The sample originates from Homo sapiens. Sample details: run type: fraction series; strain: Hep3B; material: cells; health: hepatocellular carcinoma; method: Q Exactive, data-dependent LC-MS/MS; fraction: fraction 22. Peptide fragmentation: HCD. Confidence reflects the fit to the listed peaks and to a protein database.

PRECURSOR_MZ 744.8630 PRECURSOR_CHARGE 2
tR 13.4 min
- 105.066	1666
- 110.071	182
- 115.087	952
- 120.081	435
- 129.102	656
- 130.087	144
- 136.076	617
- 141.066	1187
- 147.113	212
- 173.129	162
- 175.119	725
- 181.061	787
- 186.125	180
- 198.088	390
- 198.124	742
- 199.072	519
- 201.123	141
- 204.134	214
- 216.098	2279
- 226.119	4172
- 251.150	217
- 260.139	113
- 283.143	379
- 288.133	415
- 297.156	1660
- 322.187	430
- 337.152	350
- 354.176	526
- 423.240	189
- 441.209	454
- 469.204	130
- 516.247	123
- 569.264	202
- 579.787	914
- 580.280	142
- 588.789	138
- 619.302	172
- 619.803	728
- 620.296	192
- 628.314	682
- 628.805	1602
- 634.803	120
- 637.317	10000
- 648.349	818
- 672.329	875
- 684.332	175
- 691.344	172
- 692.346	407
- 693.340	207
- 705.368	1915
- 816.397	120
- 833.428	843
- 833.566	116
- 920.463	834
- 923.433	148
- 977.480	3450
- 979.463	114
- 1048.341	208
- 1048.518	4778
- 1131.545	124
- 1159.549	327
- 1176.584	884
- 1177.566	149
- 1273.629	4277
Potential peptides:
  SQPQAGSQGPQTFR, 99%
Modifications: none; Mass error: -0.2 ppm; Bonds covered: 11 of 13
Annotation:
- 105.066	1666 <?>
- 110.071	182 <?>
- 115.087	952 <?>
- 120.081	435 <immonium F>
- 129.102	656 <?>
- 130.087	144 <?>
- 136.076	617 <?>
- 141.066	1187 <?>
- 147.113	212 <?>
- 173.129	162 <?>
- 175.119	725 <y1+>
- 181.061	787 <?>
- 186.125	180 <?>
- 198.088	390 <b2-H2O+>
- 198.124	742 <internal-QP-CO>
- 199.072	519 <b2-NH3+>
- 201.123	141 <?>
- 204.134	214 <?>
- 216.098	2279 <b2+>
- 226.119	4172 <internal-QP>
- 251.150	217 <?>
- 260.139	113 <?>
- 283.143	379 <internal-QGP>
- 288.133	415 <?>
- 297.156	1660 <internal-PQA>
- 322.187	430 <y2+>
- 337.152	350 <?>
- 354.176	526 <internal-QPQ>
- 423.240	189 <y3+>
- 441.209	454 <b4+>
- 469.204	130 <?>
- 516.247	123 <y10-NH3++>
- 569.264	202 <b6+>
- 579.787	914 <y11-H2O++>
- 580.280	142 <y11-NH3++>
- 588.789	138 <y11++>
- 619.302	172 <?>
- 619.803	728 <?>
- 620.296	192 <?>
- 628.314	682 <y12-H2O++>
- 628.805	1602 <y12-NH3++>
- 634.803	120 <?>
- 637.317	10000 <y12++>
- 648.349	818 <y5+>
- 672.329	875 <?>
- 684.332	175 <?>
- 691.344	172 <?>
- 692.346	407 <y13-H2O++>
- 693.340	207 <?>
- 705.368	1915 <y6+>
- 816.397	120 <y7-NH3+>
- 833.428	843 <y7+>
- 833.566	116 <?>
- 920.463	834 <y8+>
- 923.433	148 <?>
- 977.480	3450 <y9+>
- 979.463	114 <?>
- 1048.341	208 <?>
- 1048.518	4778 <y10+>
- 1131.545	124 <?>
- 1159.549	327 <y11-NH3+>
- 1176.584	884 <y11+>
- 1177.566	149 <?>
- 1273.629	4277 <y12+>